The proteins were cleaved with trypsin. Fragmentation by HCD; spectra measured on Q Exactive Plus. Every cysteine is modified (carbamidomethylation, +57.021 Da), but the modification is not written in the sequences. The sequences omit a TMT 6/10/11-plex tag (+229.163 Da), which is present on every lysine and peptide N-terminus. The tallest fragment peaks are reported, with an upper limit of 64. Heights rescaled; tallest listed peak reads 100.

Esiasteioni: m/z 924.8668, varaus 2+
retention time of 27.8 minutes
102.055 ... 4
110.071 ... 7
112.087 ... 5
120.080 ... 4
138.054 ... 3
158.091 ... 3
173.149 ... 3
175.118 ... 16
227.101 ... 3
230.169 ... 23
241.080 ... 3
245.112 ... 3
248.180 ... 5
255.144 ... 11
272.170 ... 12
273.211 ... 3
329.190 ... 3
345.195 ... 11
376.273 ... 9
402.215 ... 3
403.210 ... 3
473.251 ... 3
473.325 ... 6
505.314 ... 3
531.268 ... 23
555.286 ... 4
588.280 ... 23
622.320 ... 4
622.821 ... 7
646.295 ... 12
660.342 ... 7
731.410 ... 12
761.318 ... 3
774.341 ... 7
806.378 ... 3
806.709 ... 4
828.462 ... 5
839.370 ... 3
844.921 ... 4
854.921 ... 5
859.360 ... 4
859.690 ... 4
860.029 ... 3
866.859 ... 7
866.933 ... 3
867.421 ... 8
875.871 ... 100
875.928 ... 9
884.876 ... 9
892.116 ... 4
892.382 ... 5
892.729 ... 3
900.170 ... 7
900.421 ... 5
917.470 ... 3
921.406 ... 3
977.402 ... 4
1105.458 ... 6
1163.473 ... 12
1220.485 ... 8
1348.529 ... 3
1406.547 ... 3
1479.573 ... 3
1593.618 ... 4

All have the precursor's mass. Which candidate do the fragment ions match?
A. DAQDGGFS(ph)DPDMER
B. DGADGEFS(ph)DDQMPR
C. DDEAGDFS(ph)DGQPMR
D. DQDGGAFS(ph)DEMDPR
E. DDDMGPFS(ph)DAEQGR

B - DGADGEFS(ph)DDQMPR. The matched b and y ions number 2 for A, 12 for B, 4 for C, 5 for D and 2 for E.

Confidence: secure
Ions assigned:
102.055,imm. E
112.087,imm. R-NH3
120.080,imm. F
158.091,y1-NH3
175.118,y1
230.169,tag ion
255.144,y2-NH3
272.170,y2
345.195,b1
402.215,b2
403.210,y3
473.251,b3
531.268,y4
588.280,b4
646.295,y5
761.318,y6
774.341,b6
875.871,p-H3PO4(2+)
921.406,b7
977.402,y8-H3PO4
1105.458,b9-H3PO4
1163.473,y10-H3PO4
1220.485,b10-H3PO4
1348.529,b11-H3PO4
1406.547,y13-H3PO4
1479.573,b12-H3PO4